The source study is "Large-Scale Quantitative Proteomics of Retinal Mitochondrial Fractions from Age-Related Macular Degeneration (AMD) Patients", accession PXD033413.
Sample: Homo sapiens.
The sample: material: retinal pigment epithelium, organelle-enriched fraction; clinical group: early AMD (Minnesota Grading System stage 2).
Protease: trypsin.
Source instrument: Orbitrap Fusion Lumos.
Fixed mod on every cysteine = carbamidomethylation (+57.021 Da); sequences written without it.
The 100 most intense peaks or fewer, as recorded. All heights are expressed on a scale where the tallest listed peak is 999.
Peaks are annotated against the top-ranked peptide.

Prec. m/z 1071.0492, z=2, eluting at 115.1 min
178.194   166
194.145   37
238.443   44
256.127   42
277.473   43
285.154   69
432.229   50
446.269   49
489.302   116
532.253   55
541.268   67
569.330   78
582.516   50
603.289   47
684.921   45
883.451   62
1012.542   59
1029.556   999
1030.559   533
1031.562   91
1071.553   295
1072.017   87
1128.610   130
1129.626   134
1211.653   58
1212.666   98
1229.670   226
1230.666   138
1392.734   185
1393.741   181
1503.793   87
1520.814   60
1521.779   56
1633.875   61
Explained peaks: 1029.556 y10 | 1030.559 y10 isotope | 1229.670 y12 | 1392.734 y13 | 1393.741 y13 isotope | 1230.666 y12 isotope | 489.302 y4 | 1031.562 y10 2nd isotope | 1633.875 y15 | 1211.653 y12-H2O | 603.289 b6-H2O | 256.127 PGT internal
Shortlist: {"ATGMFLQYTVPGTEGVTQLK": "highly likely, 90%"}
Mods: none | Chemical formula: C96H153N23O30S | Theoretical neutral mass: 2140.0874 Da | Error: -1.7 ppm | Bond coverage: 5 of 19 | Source protein: Zinc finger FYVE domain-containing protein 21 (ZFYVE21, Q9BQ24) | Organism: Homo sapiens | Residues the ladder does not order: A1-F5, L6-Q7, T9-V10, P11-V16, T17-K20